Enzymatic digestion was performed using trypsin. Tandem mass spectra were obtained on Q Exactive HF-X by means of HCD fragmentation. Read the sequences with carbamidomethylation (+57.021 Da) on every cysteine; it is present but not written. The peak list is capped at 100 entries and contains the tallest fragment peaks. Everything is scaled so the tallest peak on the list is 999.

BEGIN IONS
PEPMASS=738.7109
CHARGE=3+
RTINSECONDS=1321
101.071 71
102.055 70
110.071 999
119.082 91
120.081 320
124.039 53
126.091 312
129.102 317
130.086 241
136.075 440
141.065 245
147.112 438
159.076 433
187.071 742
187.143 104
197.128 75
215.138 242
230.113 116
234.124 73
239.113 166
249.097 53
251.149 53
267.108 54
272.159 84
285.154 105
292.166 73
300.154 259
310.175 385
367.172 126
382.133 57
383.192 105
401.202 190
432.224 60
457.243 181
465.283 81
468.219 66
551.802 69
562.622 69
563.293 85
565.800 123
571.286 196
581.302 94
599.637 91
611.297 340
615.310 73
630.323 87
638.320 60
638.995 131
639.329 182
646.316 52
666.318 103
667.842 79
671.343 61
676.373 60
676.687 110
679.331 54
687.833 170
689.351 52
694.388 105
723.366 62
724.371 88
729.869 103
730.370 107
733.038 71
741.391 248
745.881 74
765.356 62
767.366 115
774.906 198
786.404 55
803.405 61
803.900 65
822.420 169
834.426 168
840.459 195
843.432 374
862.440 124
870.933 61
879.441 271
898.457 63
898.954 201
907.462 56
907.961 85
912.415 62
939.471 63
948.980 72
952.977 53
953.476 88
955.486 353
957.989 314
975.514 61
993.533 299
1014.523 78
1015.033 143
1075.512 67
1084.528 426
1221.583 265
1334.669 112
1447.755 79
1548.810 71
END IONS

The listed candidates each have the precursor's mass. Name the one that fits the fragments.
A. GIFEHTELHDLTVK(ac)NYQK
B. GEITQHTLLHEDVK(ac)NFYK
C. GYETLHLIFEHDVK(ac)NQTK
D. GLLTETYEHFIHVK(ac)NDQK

Chosen: B (GEITQHTLLHEDVK(ac)NFYK). Totals of matched b and y ions: 2 for A, 31 for B, 1 for C and 1 for D.

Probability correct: 0.99
Fragment ions:
101.071 → imm(Q)
102.055 → imm(E)
110.071 → imm(H)
120.081 → imm(F)
126.091 → imm(K(ac)-NH3)
129.102 → y1-H2O
130.086 → y1-NH3
136.075 → imm(Y)
147.112 → y1
159.076 → a2
187.071 → b2
187.143 → int. IT-CO
197.128 → int. IT-H2O
215.138 → int. IT
230.113 → int. TQ
239.113 → int. HT
249.097 → int. HE-H2O
251.149 → int. LH
267.108 → int. HE
272.159 → a3
285.154 → int. K(ac)N
292.166 → y2-H2O
300.154 → b3
310.175 → y2
367.172 → int. TQH
382.133 → int. HED
383.192 → b4-H2O
401.202 → b4
432.224 → int. K(ac)NF
457.243 → y3
465.283 → int. HTLL
468.219 → int. TQHT
565.800 → b10(2+)
571.286 → y4
611.297 → y9(2+)
630.323 → b11(2+)
638.320 → a6
638.995 → y15(3+)
639.329 → y15(3+) M+1
666.318 → b6
667.842 → y10(2+)
676.687 → y16(3+)
687.833 → b12(2+)
733.038 → precursor-NH3(3+)
741.391 → y5
767.366 → b7
774.906 → y12(2+)
822.420 → b14(2+)
834.426 → y13-H2O(2+)
840.459 → y6
843.432 → y13(2+)
862.440 → b8-H2O
870.933 → b15-NH3(2+)
879.441 → b15(2+)
898.457 → y14-H2O(2+)
898.954 → y14-NH3(2+)
907.462 → y14(2+)
907.961 → y14(2+) M+1
948.980 → y15-H2O(2+)
952.977 → b16(2+)
953.476 → b16(2+) M+1
955.486 → y7
957.989 → y15(2+)
975.514 → b9-H2O
993.533 → b9
1014.523 → y16(2+)
1015.033 → y16(2+) M+1
1084.528 → y8
1221.583 → y9
1334.669 → y10
1447.755 → y11
1548.810 → y12